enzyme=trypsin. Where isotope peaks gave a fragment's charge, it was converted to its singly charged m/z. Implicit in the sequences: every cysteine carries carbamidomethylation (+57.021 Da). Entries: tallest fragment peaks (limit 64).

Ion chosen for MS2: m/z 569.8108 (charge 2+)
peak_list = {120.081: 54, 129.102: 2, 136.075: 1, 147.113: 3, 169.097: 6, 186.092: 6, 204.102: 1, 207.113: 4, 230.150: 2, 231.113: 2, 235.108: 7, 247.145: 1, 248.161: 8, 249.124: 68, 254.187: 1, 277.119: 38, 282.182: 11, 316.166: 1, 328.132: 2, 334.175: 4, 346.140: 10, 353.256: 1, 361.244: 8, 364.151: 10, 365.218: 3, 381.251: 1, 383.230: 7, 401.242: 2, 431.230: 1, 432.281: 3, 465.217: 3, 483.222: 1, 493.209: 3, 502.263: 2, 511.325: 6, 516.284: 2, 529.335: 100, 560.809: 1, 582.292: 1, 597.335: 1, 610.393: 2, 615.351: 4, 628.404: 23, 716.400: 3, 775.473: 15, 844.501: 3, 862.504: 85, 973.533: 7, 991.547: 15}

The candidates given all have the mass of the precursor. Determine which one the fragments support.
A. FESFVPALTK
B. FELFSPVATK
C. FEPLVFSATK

A, which is FESFVPALTK.

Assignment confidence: 0.99
Peak annotations: y1 147.11, y2 248.16, y3 361.24, y4 432.28, y5 529.34, y6 628.40, y7 775.47, y8 862.50, y9 991.55, b2 277.12, b3 364.15, y1-H2O 129.10, y2-H2O 230.15, y5-H2O 511.33, y6-H2O 610.39, y8-H2O 844.50, y9-H2O 973.53, b3-H2O 346.14, b4-H2O 493.21, a2 249.12, precursor-H2O²⁺ 560.81, int PA 169.10, int SF-CO 207.11, int SF 235.11, int FV 247.15, int PAL 282.18, int SFV-H2O 316.17, int SFV 334.18, int VPAL 381.25, int PALT 383.23, int SFVP 431.23, immonium F 120.08